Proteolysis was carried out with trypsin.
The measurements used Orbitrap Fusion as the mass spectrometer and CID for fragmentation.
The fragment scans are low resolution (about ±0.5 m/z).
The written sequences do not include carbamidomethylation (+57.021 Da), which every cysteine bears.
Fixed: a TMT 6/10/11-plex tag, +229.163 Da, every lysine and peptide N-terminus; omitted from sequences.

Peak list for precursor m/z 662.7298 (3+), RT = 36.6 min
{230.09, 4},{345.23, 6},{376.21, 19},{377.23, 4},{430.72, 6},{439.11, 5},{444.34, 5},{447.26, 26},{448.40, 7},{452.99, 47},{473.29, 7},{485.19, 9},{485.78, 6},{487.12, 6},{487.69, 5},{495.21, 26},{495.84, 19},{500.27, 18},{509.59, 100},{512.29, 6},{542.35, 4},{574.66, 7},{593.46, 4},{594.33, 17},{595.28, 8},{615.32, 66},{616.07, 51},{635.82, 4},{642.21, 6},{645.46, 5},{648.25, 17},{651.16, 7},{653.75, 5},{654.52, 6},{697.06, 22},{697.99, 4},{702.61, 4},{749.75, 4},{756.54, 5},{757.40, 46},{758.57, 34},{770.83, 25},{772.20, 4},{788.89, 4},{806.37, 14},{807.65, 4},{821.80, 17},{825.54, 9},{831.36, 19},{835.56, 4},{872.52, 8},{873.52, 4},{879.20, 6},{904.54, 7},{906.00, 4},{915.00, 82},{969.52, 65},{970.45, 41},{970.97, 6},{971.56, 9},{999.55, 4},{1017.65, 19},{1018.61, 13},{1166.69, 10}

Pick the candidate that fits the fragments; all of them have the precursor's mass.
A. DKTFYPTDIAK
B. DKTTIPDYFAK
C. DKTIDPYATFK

Choice B (DKTTIPDYFAK). Count the b and y ions that match: 8 for A, 18 for B and 5 for C.

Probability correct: 99%
Ion assignments: 345.23: b1; 376.21: y1; 377.23: y1 isotope; 447.26: y2; 448.40: y2 isotope; 452.99: b4^2+; 485.19: y6^2+; 500.27: b5-H2O^2+; 509.59: b5^2+; 594.33: y3; 595.28: y3 isotope; 615.32: b7^2+; 697.06: b8^2+; 757.40: y4; 770.83: b9^2+; 806.37: b10^2+; 821.80: y10^2+; 872.52: y5; 873.52: y5 isotope; 904.54: b4; 969.52: y6; 970.45: y6 isotope; 999.55: b5-H2O; 1017.65: b5; 1018.61: b5 isotope